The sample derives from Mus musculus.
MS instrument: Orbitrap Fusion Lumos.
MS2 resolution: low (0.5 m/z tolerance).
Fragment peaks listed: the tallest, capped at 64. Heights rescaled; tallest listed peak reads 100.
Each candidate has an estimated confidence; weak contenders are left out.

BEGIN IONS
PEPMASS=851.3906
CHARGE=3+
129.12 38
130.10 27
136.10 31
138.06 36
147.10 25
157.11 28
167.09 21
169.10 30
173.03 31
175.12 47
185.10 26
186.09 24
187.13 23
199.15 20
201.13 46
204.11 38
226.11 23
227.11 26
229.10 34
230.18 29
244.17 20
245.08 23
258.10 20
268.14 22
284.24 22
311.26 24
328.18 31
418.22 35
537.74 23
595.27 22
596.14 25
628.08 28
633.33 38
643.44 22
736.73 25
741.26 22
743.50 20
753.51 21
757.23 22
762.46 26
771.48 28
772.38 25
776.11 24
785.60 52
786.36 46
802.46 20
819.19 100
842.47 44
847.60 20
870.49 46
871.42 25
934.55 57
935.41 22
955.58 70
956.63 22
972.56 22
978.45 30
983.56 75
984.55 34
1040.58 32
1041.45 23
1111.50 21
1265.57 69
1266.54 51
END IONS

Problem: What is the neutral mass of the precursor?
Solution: Applying (m/z − 1.00728) × 3 yields 2551.150 Da.

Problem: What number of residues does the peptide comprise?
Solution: Residue count: 23.

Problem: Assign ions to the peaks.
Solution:
mz,ion
175.12,y1 +R
633.33,y5
762.46,y6 +E
1040.58,y8 +MF
1111.50,y9 +A
1265.57,y11 +PG
785.60,y13^2 +HS[Phospho]
955.58,y17^2
418.22,b3 +NFR
258.10,b4^2 +P
643.44,b6 +AG
771.48,b8 +GA
870.49,b9 +V
983.56,b10 +L
757.23,b15^2
157.11,y1-H2O
244.17,b2-H2O
245.08,b2-NH3
819.19,prec-H3PO4^3
871.42,b9+i
984.55,b10+i
1041.45,y8+i
1266.54,y11+i

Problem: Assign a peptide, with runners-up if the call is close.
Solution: NFRPAGGAVLHS[Phospho]PGAMFEWGSQR (0.99)

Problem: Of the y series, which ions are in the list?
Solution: y1, y5, y6, y8, y9, y11, y13 and y17.

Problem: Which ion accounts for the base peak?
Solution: The signal at m/z 819.19 corresponds to prec-H3PO4^3, namely the whole peptide after loss of phosphoric acid.

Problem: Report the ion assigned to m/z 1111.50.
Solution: m/z 1111.50, ion y9, the last 9 residues (AMFEWGSQR), charge 1+.